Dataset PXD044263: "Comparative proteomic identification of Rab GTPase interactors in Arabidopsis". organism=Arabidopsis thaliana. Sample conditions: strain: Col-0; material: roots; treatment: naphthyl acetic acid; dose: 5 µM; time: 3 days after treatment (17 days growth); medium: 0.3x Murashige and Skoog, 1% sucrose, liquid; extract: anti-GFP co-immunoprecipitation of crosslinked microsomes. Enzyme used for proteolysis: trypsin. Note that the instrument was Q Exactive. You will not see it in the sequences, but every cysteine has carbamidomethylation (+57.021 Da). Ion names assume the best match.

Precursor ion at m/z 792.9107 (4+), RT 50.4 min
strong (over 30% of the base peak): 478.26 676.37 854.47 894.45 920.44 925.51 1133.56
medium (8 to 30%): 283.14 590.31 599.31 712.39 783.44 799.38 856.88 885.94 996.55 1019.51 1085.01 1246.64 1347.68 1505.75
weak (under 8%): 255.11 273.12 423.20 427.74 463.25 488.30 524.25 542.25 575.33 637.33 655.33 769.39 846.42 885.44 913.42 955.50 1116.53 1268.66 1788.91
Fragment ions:
ion	m/z
y18^2	894.45
y11	1133.56
y9	920.44
y7	676.37
b10	925.51
b9	854.47
b11	996.55
b13-18^2	590.31
y10	1019.51
y12	1246.64
y13	1347.68
y15	1505.75
y18-17^2	885.94
internal PGQ	283.14
b8	783.44
b13^2	599.31
b7	712.39
y6	575.33
b14	1268.66
y18-18^2	885.44
b10^2	463.25
internal ANS-18	255.11
y11-17	1116.53
b9^2	427.74
y5	488.30
internal ANS	273.12
Peptide: KALAAQEAAAANSAIPGQGTTINVEDTSGAGKR
Certainty: very high, 99%
Competing matches: none found
PTMs: none
Elemental formula: C131H222N42O49
Precursor mass error: -1.1 ppm
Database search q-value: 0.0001
Residues whose order the peaks leave open: K1-E7, N12-S13, P16-Q18, G19-T20, E25-D26, G29-R33